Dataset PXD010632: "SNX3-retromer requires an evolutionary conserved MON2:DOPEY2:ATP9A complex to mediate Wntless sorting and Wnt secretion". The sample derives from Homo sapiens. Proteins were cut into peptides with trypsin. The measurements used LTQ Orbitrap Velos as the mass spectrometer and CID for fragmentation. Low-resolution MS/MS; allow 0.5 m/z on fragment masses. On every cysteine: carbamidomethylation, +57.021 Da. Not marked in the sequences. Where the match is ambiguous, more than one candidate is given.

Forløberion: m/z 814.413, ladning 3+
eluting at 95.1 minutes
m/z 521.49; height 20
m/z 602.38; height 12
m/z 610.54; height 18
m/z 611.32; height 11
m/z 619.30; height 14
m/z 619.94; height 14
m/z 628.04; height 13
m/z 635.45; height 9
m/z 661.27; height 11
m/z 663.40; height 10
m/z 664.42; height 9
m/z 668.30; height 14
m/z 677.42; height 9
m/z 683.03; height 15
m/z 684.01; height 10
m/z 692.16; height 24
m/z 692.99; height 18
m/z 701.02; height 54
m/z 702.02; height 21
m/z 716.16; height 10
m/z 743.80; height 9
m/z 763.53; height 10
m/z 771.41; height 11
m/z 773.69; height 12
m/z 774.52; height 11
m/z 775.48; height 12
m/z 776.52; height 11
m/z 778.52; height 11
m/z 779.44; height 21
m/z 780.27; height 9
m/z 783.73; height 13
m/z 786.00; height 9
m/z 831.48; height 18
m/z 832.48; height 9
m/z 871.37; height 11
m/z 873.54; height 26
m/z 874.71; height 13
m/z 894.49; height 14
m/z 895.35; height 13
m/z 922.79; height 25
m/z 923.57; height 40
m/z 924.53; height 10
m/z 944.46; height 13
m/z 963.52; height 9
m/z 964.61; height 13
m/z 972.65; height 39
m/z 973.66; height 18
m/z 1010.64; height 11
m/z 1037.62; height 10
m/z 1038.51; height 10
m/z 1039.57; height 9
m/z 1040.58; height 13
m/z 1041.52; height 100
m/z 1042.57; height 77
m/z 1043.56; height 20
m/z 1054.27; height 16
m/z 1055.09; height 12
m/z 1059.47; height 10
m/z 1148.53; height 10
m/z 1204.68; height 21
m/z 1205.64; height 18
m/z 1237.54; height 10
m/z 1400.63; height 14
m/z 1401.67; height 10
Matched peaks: 1041.52 [y9] | 1042.57 [y9 M+1] | 701.02 [b12^2] | 923.57 [y16-H2O^2] | 1204.68 [y10] | 521.49 [y9^2] | 1205.64 [y10 M+1] | 831.48 [y7] | 668.30 [y6] | 894.49 [b8] | 1400.63 [b12] | 619.30 [b11^2] | 944.46 [y8] | 1401.67 [b12 M+1] | 1059.47 [b18^2] | 1237.54 [b11] | 832.48 [y7 M+1]
Plausible peptides:
  AQQIHSQTSQQYPLYDLDLGK(+8), 0.90
PTMs: a heavy SILAC label on K21; Elemental formula: C101[13C]6H165N27[15N]2O36; Theoretical neutral mass: 2440.2114 Da; Bond coverage: 7 of 20; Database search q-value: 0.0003; Source protein: Desmoplakin (DSP, P15924); Residues: 835-855; Species: Homo sapiens; Observed mass: 2440.217 Da; Order not shown by the fragments: A1-T8, S9-Q11, D16-D18, L19-K21